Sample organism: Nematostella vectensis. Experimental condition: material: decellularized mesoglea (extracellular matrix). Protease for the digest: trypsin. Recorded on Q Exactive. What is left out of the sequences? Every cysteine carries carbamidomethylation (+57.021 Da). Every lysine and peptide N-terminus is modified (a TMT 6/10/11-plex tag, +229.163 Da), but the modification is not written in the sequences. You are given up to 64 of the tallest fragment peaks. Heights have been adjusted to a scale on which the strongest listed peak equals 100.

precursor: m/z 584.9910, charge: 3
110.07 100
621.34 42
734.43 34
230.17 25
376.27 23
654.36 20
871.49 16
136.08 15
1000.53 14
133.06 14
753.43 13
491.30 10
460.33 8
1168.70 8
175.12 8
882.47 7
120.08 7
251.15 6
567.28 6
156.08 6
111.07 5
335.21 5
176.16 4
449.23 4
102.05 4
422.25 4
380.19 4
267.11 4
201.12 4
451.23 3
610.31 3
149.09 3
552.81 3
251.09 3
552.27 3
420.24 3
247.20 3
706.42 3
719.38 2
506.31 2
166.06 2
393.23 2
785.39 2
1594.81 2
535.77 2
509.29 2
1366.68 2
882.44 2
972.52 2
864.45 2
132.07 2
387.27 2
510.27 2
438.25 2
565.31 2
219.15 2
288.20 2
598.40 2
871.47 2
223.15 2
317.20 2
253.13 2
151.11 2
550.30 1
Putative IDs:
1) YLDLHEVYDK: near certain, 99%
Modifications: only the fixed ones; Chemical formula: C76[13C]8H127N15[15N]2O23; Calculated mass: 1751.9500 Da; Backbone bonds with an ion: 9 of 9; Protein match: Splicing factor 3A subunit 3 (NEMVEDRAFT_v1g142815, A7T279); Location: 139-148; Taxon: Nematostella vectensis; Measured neutral mass: 1751.951 Da; Residues whose order the peaks leave open: none
Marked peaks: 102.05 [imm. E], 110.07 [imm. H], 111.07 [imm. H iso1], 136.08 [imm. Y], 223.15 [int. LH-CO], 230.17 [cleaved tag], 251.15 [int. LH], 267.11 [int. HE], 376.27 [y1], 380.19 [int. LHE], 393.23 [b1], 491.30 [y2], 506.31 [b2], 510.27 [y6++], 550.30 [b7++], 621.34 [b3], 654.36 [y3], 734.43 [b4], 753.43 [y4], 871.49 [b5], 882.47 [y5], 1000.53 [b6]